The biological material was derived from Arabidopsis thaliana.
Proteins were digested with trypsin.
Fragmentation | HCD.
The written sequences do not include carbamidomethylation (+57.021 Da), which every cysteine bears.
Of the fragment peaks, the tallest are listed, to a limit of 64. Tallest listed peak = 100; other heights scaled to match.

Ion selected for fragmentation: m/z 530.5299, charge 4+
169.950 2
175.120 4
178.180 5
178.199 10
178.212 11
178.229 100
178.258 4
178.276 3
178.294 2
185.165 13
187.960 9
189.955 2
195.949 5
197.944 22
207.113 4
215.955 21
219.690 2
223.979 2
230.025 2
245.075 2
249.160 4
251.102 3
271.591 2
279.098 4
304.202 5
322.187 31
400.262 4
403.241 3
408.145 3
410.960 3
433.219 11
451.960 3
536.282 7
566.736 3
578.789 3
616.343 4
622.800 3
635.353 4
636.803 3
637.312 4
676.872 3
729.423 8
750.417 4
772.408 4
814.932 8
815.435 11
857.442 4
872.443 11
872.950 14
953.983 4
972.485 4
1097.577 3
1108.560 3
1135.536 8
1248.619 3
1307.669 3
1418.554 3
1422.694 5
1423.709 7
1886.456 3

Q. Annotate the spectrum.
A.
322.187: y(2)
872.950: y(14)++ isotope
185.165: a(2)
872.443: y(14)++
815.435: y(13)++ isotope
814.932: y(13)++
536.282: y(4)
750.417: y(12)++
953.983: y(15)++
772.408: y(6)
635.353: y(5)
175.120: y(1)
1097.577: y(9)
676.872: y(11)++

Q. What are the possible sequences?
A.
1) VLYDEFVRPVEHVVDFR - confident